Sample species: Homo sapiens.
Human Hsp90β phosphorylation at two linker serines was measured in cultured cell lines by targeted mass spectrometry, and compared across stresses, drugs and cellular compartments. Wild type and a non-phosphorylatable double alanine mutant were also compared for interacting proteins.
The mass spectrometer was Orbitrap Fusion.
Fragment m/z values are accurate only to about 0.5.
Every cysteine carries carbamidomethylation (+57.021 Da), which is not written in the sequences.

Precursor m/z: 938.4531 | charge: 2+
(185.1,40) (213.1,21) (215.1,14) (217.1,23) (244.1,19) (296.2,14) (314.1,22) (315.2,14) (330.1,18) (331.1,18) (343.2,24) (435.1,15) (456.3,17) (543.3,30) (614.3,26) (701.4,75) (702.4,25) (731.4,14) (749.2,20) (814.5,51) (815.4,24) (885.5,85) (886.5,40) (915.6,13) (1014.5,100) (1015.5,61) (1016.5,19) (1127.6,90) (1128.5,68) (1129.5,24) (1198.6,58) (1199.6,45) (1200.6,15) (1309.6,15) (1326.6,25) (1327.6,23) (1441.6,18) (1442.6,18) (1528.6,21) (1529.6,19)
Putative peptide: DTMSDQALEALSASLGTR(+10.01) (prob. 0.99)
Modified residues: a heavy SILAC label on R18
Calculated mass: 1874.8919 Da
From protein: Calpastatin (CAST, P20810)
Organism: Homo sapiens
Measured neutral mass: 1874.892 Da
Marked peaks:
| m/z | ion |
|---|---|
| 185.1 | y_1 |
| 217.1 | b_2 |
| 330.1 | b_3-H2O |
| 343.2 | y_3 |
| 435.1 | b_4 |
| 456.3 | y_4 |
| 543.3 | y_5 |
| 614.3 | y_6 |
| 701.4 | y_7 |
| 702.4 | y_7+i |
| 731.4 | b_7-H2O |
| 749.2 | b_7 |
| 814.5 | y_8 |
| 815.4 | y_8+i |
| 885.5 | y_9 |
| 886.5 | y_9+i |
| 1014.5 | y_10 |
| 1015.5 | y_10+i |
| 1127.6 | y_11 |
| 1128.5 | y_11+i |
| 1198.6 | y_12 |
| 1199.6 | y_12+i |
| 1309.6 | y_13-NH3 |
| 1326.6 | y_13 |
| 1327.6 | y_13+i |
| 1441.6 | y_14 |
| 1442.6 | y_14+i |
| 1528.6 | y_15 |
| 1529.6 | y_15+i |